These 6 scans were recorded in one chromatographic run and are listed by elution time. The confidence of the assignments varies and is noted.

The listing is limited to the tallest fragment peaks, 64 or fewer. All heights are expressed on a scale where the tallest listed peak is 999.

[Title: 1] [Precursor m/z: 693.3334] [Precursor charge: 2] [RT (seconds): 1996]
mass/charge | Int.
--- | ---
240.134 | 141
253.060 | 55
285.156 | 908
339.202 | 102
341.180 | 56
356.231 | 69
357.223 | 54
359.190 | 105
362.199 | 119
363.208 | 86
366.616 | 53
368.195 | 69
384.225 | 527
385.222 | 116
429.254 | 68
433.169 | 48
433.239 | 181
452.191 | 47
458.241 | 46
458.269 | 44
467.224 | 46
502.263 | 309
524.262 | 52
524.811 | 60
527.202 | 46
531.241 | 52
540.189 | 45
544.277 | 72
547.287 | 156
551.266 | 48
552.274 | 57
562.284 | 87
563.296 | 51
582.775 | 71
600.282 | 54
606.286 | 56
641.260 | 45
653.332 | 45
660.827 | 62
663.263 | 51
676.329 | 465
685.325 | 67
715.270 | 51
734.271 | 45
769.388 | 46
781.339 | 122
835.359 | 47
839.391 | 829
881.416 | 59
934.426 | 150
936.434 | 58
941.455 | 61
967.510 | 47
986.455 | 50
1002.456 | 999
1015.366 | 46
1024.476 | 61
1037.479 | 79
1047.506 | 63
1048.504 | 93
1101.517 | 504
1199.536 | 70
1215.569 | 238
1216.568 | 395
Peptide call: (cam)-INVYYNEATGGK - high
Mods: carbamidomethylation on the N-terminus | Calculated monoisotopic mass: 1384.6623 Da | Precursor mass error: -7.2 ppm | Cleavages seen: 8 of 11 | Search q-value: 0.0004 | Taxon: Homo sapiens | Measured neutral mass: 1384.652 Da | Residues whose order the peaks leave open: T9-K12
Marked peaks:
1002.456 → y9
285.156 → b2
839.391 → y8
384.225 → b3
1101.517 → y10
676.329 → y7
1215.569 → y11
433.239 → y5
547.287 → b4
362.199 → y4
562.284 → y6
544.277 → y6-H2O
356.231 → a3
1024.476 → b8
551.266 → y10++

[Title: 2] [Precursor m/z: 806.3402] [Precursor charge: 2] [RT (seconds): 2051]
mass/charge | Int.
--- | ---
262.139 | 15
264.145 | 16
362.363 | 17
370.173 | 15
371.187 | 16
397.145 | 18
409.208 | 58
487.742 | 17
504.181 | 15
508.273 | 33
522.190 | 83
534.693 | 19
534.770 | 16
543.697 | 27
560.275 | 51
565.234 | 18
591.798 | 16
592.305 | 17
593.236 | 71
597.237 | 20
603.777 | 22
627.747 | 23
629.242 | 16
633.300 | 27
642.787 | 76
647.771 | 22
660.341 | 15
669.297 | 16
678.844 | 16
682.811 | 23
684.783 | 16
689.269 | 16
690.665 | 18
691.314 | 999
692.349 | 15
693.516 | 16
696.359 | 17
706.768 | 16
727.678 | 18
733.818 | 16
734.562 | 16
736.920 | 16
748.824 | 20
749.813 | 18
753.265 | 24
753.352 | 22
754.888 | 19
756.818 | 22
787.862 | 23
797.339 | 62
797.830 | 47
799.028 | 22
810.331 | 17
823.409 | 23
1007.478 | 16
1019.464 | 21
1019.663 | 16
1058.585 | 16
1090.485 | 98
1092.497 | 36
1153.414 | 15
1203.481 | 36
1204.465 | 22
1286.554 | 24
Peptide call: no reliable match
Measured neutral mass: 1610.666 Da

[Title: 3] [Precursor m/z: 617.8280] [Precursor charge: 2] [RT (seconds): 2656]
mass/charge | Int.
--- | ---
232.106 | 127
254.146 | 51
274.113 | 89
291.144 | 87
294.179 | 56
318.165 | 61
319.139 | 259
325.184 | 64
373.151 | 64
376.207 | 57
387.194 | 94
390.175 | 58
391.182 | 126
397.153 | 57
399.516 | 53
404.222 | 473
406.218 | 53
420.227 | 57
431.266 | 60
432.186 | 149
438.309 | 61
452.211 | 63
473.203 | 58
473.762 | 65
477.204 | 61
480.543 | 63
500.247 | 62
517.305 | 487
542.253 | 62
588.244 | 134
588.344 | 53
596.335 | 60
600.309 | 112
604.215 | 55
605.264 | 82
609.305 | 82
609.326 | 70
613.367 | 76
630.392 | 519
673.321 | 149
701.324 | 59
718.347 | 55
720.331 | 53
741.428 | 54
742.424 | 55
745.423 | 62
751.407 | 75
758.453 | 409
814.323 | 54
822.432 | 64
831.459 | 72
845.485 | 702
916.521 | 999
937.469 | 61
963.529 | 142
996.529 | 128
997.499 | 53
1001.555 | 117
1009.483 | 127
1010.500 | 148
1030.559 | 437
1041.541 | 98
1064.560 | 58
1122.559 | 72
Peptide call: (cam)-FNASQLITQR - moderate
Measured neutral mass: 1233.641 Da
Marked peaks:
916.521 → y8
845.485 → y7
630.392 → y5
517.305 → y4
404.222 → y3
1030.559 → y9
758.453 → y6
319.139 → b2
588.244 → b5-NH3
387.194 → y3-NH3
291.144 → a2
605.264 → b5
613.367 → y5-NH3
373.151 → b3-NH3
477.204 → b4
701.324 → b6-NH3
390.175 → b3
718.347 → b6
741.428 → y6-NH3

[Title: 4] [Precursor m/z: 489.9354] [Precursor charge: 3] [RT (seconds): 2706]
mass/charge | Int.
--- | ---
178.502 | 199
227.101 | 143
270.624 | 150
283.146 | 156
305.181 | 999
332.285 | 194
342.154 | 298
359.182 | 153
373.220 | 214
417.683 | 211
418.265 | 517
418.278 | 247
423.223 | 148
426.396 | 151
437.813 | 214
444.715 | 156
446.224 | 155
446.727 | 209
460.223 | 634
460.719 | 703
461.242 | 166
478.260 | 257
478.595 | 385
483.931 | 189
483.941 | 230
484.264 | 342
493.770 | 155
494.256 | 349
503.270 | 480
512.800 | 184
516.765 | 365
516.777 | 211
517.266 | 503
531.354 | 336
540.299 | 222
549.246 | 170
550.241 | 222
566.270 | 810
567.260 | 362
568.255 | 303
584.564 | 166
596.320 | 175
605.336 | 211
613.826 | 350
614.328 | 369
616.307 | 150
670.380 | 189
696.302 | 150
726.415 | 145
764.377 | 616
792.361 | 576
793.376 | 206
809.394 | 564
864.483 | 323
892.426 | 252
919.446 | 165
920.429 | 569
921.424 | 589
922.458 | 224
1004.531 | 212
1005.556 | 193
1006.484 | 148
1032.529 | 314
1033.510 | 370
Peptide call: QLFH(cam)PEQLITGK - low; QLFHPE(cam)QLITGK - very low; QIFHPE(cam)QLITGK - very low
Measured neutral mass: 1466.784 Da
Marked peaks, assuming the first:
305.181 → y3
566.270 → b4-NH3
460.719 → b7-NH3++
460.223 → b7-H2O++
921.424 → b7-NH3 isotope
792.361 → b6-NH3
920.429 → b7-NH3
809.394 → b6
418.265 → y4
517.266 → b8-NH3++
1033.510 → b8-NH3
614.328 → y10++ isotope
516.765 → b8-H2O++
613.826 → y10++
484.264 → p-NH3+++
531.354 → y5
1032.529 → b8-H2O
568.255 → internal-FH(cam)PE
342.154 → internal-FH(cam)
540.299 → y9++
483.931 → p-H2O+++
670.380 → y11++
549.246 → internal-H(cam)PEQ
919.446 → b7-H2O
283.146 → b4-H2O++
227.101 → internal-PE

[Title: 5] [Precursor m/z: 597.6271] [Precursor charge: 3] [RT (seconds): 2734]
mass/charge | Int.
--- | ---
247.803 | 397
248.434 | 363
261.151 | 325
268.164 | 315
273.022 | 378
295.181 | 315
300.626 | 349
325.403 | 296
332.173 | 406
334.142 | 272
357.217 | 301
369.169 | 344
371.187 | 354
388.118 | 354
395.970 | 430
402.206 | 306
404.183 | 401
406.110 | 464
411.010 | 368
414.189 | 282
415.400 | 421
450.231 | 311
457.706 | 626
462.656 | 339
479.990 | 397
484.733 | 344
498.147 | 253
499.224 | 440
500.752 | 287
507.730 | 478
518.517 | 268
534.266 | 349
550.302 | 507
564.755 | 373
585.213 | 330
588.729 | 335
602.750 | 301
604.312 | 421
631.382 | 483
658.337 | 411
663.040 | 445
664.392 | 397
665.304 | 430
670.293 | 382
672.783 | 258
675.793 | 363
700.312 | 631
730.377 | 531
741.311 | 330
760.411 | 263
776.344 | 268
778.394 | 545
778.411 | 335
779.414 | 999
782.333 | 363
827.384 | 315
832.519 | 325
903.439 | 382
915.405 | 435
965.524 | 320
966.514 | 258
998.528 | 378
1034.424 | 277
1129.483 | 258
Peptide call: (cam)-FEEHVQSVDIAAFNK - moderate
Measured neutral mass: 1789.859 Da
Marked peaks:
457.706 → b7++
550.302 → y5
564.755 → b9++
300.626 → b4++
778.411 → y7
827.384 → b6
414.189 → b6++
334.142 → b2
760.411 → y7-H2O

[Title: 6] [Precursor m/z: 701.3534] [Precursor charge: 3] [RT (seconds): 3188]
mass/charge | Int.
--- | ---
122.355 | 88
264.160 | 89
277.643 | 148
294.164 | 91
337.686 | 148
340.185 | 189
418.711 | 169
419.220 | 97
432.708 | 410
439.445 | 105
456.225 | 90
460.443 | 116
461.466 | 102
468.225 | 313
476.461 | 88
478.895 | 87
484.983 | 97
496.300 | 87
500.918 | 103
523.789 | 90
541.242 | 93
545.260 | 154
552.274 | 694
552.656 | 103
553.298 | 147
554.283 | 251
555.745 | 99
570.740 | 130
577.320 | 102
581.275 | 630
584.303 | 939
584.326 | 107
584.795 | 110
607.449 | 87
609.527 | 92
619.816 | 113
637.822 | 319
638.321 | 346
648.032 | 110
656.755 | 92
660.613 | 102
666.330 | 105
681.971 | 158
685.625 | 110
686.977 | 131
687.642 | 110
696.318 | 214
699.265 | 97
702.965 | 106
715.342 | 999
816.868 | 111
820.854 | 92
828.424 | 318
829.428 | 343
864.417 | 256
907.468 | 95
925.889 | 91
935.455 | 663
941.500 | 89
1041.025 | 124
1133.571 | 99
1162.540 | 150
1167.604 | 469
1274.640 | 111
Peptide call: not identified
Measured neutral mass: 2101.038 Da

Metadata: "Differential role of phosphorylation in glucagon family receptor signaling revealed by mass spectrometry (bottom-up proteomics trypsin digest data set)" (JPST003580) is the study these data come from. In terms of species, the sample is from Homo sapiens. The study asks which C-terminal tail residues of glucagon-family class B1 GPCRs (GCGR, GIPR, GLP-1R) become phosphorylated after agonist stimulation. In this bottom-up dataset, HEK293-derived cells transiently expressing FLAG-tagged GCGR or GIPR were stimulated for 10 min with 1 µM native peptide agonist or DMSO vehicle. In a further GCGR experiment, cells were treated with a biotinylated agonist or antagonist and the receptor was enriched on streptavidin. Receptors were immunoprecipitated or enriched and digested with trypsin for phosphopeptide quantification. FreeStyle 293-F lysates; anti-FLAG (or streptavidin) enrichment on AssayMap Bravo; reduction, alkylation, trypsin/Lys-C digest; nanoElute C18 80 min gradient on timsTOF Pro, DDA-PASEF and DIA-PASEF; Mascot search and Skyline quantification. Enzyme used for proteolysis: trypsin.